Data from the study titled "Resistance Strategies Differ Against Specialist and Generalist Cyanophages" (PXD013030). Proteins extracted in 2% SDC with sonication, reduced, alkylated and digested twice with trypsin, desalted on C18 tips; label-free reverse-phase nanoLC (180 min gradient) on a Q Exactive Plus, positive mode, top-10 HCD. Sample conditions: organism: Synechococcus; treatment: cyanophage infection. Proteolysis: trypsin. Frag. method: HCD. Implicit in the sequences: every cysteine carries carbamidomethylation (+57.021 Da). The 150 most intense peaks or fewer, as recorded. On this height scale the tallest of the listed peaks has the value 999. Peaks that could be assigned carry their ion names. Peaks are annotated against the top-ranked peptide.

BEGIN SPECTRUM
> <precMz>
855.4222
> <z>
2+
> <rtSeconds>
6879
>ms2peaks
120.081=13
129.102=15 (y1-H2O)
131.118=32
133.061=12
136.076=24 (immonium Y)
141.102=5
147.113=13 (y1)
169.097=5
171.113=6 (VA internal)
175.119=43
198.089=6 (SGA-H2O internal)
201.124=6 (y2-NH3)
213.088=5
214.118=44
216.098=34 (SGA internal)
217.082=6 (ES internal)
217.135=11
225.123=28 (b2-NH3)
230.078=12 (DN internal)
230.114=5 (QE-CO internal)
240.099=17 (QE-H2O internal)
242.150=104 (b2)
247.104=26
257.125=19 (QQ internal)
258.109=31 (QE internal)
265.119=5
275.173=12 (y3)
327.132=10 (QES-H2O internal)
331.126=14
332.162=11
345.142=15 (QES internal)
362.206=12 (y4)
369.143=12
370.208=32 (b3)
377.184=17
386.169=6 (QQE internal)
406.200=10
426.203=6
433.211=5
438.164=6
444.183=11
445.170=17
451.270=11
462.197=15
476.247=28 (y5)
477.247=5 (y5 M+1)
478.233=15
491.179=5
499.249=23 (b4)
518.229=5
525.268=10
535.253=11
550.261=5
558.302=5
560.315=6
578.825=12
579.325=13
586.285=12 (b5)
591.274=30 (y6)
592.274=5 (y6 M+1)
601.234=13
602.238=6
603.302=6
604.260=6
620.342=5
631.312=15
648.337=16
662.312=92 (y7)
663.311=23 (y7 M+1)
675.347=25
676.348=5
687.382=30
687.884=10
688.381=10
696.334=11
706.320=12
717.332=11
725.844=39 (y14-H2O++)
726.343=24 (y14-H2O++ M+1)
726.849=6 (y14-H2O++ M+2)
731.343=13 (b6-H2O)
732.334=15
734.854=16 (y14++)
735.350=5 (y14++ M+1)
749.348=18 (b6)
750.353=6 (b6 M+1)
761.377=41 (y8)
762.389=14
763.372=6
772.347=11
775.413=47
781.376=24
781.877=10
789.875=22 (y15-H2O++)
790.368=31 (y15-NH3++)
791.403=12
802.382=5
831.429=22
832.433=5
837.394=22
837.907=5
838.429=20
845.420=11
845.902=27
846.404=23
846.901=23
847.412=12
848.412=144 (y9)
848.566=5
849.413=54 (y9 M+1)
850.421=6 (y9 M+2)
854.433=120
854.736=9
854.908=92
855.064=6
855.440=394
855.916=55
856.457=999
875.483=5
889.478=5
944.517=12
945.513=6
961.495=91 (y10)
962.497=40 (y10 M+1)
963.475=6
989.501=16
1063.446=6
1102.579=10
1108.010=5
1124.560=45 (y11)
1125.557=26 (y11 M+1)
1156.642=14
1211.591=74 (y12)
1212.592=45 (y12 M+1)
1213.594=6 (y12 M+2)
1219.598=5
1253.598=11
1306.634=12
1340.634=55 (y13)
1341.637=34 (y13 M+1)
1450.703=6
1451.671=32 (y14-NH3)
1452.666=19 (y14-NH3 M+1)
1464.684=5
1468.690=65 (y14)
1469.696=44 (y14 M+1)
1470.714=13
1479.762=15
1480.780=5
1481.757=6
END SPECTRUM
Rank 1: IQQESYLSVADNSGAK
Certainty: 99%
Other contenders: none in contention
Calculated monoisotopic mass: 1708.8268 Da; Precursor mass error: +1.8 ppm; Share of listed intensity explained: 37%; Cleavages seen: 13 of 15; Measured neutral mass: 1708.830 Da; Order not shown by the fragments: I1-Q2, G14-A15